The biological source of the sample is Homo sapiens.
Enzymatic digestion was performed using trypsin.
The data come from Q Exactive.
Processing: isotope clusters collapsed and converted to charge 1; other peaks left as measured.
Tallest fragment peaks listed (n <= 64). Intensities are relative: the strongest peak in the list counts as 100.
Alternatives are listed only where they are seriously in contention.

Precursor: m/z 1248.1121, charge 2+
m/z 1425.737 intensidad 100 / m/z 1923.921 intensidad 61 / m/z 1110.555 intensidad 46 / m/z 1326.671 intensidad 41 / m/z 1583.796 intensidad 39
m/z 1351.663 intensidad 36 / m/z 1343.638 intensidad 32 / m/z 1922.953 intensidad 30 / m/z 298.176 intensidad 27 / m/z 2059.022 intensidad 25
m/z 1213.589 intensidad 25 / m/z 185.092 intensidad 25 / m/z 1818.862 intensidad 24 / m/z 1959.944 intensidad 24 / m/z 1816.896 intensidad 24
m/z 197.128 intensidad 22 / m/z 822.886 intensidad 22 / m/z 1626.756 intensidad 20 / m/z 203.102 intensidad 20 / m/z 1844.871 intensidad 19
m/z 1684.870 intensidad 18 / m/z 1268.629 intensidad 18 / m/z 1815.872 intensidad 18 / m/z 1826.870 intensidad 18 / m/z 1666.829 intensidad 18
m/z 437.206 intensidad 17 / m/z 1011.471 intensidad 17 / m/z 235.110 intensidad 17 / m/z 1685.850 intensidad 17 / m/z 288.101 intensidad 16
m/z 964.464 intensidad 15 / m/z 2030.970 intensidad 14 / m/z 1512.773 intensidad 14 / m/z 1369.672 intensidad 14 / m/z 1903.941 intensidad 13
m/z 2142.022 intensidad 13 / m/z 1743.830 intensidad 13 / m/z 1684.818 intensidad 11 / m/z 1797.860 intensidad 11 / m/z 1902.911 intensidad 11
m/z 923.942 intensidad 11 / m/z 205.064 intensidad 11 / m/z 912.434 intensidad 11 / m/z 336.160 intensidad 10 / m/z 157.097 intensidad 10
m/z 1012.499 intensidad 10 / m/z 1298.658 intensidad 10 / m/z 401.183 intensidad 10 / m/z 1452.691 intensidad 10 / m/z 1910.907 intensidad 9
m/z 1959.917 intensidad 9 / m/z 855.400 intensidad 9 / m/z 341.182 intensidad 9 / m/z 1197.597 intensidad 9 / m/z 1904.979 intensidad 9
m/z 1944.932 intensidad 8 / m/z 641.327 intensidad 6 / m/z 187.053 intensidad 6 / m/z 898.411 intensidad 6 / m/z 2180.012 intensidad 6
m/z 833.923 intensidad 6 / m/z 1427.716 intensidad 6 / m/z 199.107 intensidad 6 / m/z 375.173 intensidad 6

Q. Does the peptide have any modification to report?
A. None to report.

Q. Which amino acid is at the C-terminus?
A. L/I, leucine or isoleucine.

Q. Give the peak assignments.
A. y2 +CL at 235.110, y3 +T at 336.160, y4 +T at 437.206, y9 at 912.434, y18 at 1818.862, y21 +PTY at 2180.012, b11 at 1213.589, b12 +L at 1326.671, b13 +V at 1425.737, b14 +S at 1512.773, b15 +A at 1583.796, b16 +T at 1684.870, b17 +M at 1815.872, b18 +S at 1902.911, b19 +G at 1959.944, b20 +V at 2059.022, y17-H2O at 1743.830, b2-H2O at 197.128, b3-H2O at 298.176, b16-H2O at 1666.829, b16-H2O 2+ at 833.923, b17-H2O at 1797.860, b21-H2O at 2142.022, int. GV at 157.097, int. TT-H2O at 185.092, int. TC-H2O at 187.053, int. TP at 199.107, int. TT at 203.102, int. TC at 205.064, int. MSGV at 375.173

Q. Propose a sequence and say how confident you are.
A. LTTPTYGDLNHLVSATMSGVTTCL, probability 99%